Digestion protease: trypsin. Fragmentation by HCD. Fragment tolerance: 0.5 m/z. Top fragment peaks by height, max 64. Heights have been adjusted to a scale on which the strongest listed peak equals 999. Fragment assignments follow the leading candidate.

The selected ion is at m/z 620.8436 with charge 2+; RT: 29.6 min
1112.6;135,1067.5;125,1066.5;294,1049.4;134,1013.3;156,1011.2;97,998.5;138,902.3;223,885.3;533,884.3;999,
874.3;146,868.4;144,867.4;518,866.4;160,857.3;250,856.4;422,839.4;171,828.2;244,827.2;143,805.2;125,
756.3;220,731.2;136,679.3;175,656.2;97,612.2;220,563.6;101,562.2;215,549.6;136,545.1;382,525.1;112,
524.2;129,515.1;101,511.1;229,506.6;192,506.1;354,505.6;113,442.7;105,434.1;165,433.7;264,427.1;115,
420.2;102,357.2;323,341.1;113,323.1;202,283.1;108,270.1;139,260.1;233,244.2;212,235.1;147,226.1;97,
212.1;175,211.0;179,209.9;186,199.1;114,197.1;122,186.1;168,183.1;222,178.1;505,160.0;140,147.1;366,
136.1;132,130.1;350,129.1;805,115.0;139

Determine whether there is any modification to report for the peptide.
Modifications to report: none.

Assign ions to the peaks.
{"147.1": "y1 +K", "260.1": "y2 +L", "357.2": "y3 +P", "679.3": "y6 +PPQ", "998.5": "y8 +YR", "1112.6": "y9 +N", "562.2": "b4", "756.3": "b6 +PP", "884.3": "b7 +Q", "129.1": "y1-H2O", "226.1": "b2-NH3", "545.1": "b4-NH3", "866.4": "b7-H2O", "867.4": "b7-NH3", "1066.5": "a9", "136.1": "imm. Y", "868.4": "b7-NH3 M+1", "885.3": "b7 M+1"}

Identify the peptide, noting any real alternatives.
QNYRPPQPLK, 99%

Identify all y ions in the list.
y1, y2, y3, y6, y8 and y9.

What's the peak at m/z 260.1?
m/z 260.1 = y2; the last 2 residues (LK), charge 1+.